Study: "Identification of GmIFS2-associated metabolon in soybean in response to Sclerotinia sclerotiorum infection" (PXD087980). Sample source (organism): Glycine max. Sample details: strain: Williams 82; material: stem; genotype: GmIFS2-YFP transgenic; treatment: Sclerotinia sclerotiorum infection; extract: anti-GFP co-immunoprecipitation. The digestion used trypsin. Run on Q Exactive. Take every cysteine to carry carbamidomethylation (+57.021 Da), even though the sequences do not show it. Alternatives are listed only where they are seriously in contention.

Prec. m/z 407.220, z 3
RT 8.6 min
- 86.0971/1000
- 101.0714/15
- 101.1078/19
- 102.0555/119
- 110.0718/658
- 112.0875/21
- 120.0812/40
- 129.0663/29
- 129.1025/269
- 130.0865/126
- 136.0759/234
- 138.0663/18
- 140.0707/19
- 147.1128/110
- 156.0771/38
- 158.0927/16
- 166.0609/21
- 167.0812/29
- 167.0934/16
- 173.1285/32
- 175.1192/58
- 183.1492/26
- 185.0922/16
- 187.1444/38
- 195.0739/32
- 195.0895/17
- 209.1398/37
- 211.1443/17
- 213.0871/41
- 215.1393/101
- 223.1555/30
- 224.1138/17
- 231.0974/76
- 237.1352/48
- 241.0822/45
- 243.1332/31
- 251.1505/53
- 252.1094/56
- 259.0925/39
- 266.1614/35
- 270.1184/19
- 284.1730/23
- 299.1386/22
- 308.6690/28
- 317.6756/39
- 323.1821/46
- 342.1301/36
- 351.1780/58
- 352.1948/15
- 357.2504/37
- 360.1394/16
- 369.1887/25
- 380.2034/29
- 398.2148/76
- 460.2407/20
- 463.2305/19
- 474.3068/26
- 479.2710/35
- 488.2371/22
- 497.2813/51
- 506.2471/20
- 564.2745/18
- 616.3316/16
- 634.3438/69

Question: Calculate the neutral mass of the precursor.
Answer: In daltons, 1218.638, from (m/z − 1.00728) × 3.

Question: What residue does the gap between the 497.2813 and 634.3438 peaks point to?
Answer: The residue matching the gap of 137.0625 is histidine (H), residue mass 137.0589.

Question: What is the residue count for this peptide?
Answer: 11 residues in total.

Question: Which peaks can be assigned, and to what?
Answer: 147.1128 (y1 +K); 284.1730 (y2 +H); 398.2148 (y4 +GG); 497.2813 (y5 +V); 634.3438 (y6 +H); 317.6756 (y6(2+)); 243.1332 (b2 +IE); 129.1025 (y1-18); 130.0865 (y1-17); 266.1614 (y2-18); 323.1821 (y3-18); 380.2034 (y4-18); 215.1393 (a2); 167.0934 (int(GH-28)); 195.0895 (int(GH)); 209.1398 (int(HV-28)); 213.0871 (int(ET-18)); 223.1555 (int(LH-28)); 231.0974 (int(ET)); 237.1352 (int(HV)); 241.0822 (int(EE-18)); 251.1505 (int(LH)); 252.1094 (int(GGH)); 259.0925 (int(EE)); 342.1301 (int(EET-18)); 351.1780 (int(HVGG)); 360.1394 (int(EET)); 86.0971 (imm L/I); 101.1078 (imm K); 102.0555 (imm E); 110.0718 (imm H)

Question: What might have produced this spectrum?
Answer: IEETLHVGGHK
Conf.: 99%